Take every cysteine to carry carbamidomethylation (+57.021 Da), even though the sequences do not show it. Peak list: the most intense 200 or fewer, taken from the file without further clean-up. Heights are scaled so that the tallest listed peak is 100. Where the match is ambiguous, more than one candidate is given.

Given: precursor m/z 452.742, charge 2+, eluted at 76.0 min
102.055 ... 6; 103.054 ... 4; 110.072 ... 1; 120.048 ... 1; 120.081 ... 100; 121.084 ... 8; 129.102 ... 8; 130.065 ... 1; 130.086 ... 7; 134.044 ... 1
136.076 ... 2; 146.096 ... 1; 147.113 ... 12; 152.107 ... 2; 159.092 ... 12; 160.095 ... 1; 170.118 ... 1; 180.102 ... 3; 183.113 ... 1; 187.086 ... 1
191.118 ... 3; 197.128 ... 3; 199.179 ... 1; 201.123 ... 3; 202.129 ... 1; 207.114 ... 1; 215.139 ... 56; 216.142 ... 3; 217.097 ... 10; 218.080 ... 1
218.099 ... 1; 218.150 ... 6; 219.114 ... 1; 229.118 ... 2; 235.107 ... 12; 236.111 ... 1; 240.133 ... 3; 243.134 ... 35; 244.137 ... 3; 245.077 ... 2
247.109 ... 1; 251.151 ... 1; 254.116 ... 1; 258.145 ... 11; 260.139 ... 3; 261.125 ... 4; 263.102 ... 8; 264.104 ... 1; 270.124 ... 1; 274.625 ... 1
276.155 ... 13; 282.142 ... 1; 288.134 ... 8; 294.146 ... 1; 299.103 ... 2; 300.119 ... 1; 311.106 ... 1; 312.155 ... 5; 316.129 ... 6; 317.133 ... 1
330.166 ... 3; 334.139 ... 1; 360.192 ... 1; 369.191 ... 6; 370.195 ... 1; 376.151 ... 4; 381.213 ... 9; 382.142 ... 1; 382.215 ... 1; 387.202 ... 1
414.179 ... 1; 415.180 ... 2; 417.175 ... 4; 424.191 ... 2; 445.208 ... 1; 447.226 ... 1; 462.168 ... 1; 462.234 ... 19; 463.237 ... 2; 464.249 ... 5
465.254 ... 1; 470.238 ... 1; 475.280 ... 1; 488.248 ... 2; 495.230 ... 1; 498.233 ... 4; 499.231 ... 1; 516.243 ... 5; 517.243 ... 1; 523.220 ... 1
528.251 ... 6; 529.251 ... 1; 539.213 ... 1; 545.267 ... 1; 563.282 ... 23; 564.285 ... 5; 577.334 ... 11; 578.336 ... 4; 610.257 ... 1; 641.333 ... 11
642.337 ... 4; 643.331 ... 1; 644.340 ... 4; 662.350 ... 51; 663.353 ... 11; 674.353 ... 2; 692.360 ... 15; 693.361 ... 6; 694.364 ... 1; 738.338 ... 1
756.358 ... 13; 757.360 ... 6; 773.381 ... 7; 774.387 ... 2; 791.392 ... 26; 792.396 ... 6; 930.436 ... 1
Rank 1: LEVTWEK
Match probability: 99%
Close rivals: nothing close
Modified residues: none | Calculated monoisotopic mass: 903.4702 Da | Intensity explained: 54% | Cleavages seen: 6 of 6 | From protein: Leucine--tRNA ligase, mitochondrial (LARS2, Q15031) | Location: 633-639 | Order not shown by the fragments: none
Explained peaks: a2+ at 215.139, y5+ at 662.350, b2+ at 243.134, y6+ at 791.392, y4+ at 563.282, y3+ at 462.234, y2+ at 276.155, y1+ at 147.113, imm. W at 159.092, y5+ isotope at 663.353, y2-H2O+ at 258.145, internal-TW at 288.134, y1-H2O+ at 129.102, y6-H2O+ at 773.381, y1-NH3+ at 130.086, internal-VTW-H2O at 369.191, y6+ isotope at 792.396, imm. E at 102.055, internal-WE at 316.129, internal-EVT-H2O at 312.155, internal-EVTW at 516.243, y4+ isotope at 564.285, y5-H2O+ at 644.340, internal-TWE at 417.175, a2+ isotope at 216.142, internal-VT at 201.123, internal-TW-CO at 260.139, b2+ isotope at 244.137, internal-EVT at 330.166, y6-H2O+ isotope at 774.387, y3+ isotope at 463.237, internal-EV at 229.118, y4-H2O+ at 545.267, internal-VTW at 387.202, internal-VT-H2O at 183.113, internal-VTW-H2O isotope at 370.195, y3-NH3+ at 445.208, internal-WE isotope at 317.133, internal-EVTW isotope at 517.243, internal-TW-H2O at 270.124, imm. W isotope at 160.095, y4++ at 282.142, internal-VT isotope at 202.129

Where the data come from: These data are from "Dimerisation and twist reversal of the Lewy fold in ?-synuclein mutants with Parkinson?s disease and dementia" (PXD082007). This sample is of Homo sapiens origin. The sample: material: brain; extract: sarkosyl-insoluble fraction; clinical group: Parkinson's disease; method: label-free LC-MS/MS, Q Exactive Plus. Proteins were proteolysed with trypsin. Peptides were fragmented with HCD.